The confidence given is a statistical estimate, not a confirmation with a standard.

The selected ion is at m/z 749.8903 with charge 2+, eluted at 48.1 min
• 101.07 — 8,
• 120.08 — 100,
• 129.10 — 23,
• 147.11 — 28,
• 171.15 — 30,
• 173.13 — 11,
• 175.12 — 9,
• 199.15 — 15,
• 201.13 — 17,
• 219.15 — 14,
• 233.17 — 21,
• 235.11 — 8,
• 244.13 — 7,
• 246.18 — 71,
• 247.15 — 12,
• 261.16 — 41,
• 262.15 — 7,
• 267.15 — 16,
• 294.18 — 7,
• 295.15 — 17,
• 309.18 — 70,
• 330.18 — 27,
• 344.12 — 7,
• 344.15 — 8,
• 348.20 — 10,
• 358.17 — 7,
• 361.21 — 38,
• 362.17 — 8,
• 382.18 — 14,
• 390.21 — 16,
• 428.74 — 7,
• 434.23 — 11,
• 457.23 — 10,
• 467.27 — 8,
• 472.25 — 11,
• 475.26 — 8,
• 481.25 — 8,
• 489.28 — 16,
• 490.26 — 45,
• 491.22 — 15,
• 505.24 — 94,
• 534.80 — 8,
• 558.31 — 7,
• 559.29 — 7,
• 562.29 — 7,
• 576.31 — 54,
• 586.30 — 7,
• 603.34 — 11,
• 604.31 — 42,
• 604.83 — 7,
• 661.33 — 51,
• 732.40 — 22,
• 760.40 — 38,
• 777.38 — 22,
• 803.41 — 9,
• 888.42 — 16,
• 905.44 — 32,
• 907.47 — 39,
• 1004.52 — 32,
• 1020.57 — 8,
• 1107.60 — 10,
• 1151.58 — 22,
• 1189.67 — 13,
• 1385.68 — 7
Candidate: ISFFVQNTQATDK
Certainty: 0.99
Also possible: none in contention
Modified residues: none
Precursor error: +13.1 ppm
Share of listed intensity explained: 30%
Bond coverage: 10 of 12
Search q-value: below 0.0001
Peak assignments:
• 101.07 — 8 (Imm-Q),
• 120.08 — 100 (Imm-F),
• 129.10 — 23 (y1-H2O),
• 147.11 — 28 (y1),
• 171.15 — 30 (?),
• 173.13 — 11 (a2),
• 175.12 — 9 (?),
• 199.15 — 15 (?),
• 201.13 — 17 (b2),
• 219.15 — 14 (?),
• 233.17 — 21 (?),
• 235.11 — 8 (?),
• 244.13 — 7 (y2-H2O),
• 246.18 — 71 (?),
• 247.15 — 12 (?),
• 261.16 — 41 (?),
• 262.15 — 7 (y2),
• 267.15 — 16 (?),
• 294.18 — 7 (?),
• 295.15 — 17 (?),
• 309.18 — 70 (?),
• 330.18 — 27 (b3-H2O),
• 344.12 — 7 (?),
• 344.15 — 8 (?),
• 348.20 — 10 (b3),
• 358.17 — 7 (?),
• 361.21 — 38 (?),
• 362.17 — 8 (?),
• 382.18 — 14 (internal SFF),
• 390.21 — 16 (?),
• 428.74 — 7 (?),
• 434.23 — 11 (y4),
• 457.23 — 10 (?),
• 467.27 — 8 (?),
• 472.25 — 11 (?),
• 475.26 — 8 (?),
• 481.25 — 8 (internal SFFV),
• 489.28 — 16 (?),
• 490.26 — 45 (?),
• 491.22 — 15 (?),
• 505.24 — 94 (?),
• 534.80 — 8 (?),
• 558.31 — 7 (?),
• 559.29 — 7 (?),
• 562.29 — 7 (y5),
• 576.31 — 54 (?),
• 586.30 — 7 (?),
• 603.34 — 11 (?),
• 604.31 — 42 (?),
• 604.83 — 7 (?),
• 661.33 — 51 (?),
• 732.40 — 22 (?),
• 760.40 — 38 (?),
• 777.38 — 22 (y7),
• 803.41 — 9 (?),
• 888.42 — 16 (y8-NH3),
• 905.44 — 32 (y8),
• 907.47 — 39 (?),
• 1004.52 — 32 (y9),
• 1020.57 — 8 (?),
• 1107.60 — 10 (?),
• 1151.58 — 22 (y10),
• 1189.67 — 13 (?),
• 1385.68 — 7 (y12)
Probably co-isolated: VVNKIEAAGGQASLFVGDVQSR [z=3] - y1 175.12, b2 199.15, y3 390.21, y4 489.28, y6 661.33, y7 760.40, y8 907.47, y9 1020.57, y10 1107.60

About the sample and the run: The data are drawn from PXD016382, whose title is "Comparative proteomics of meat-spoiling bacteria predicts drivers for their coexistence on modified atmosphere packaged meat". Conditions of this sample: material: bacterial cells; medium: meat simulation medium; time: exponential growth phase. Peptides were generated by digestion with trypsin. Fragmentation: HCD; instrument: Q Exactive HF-X.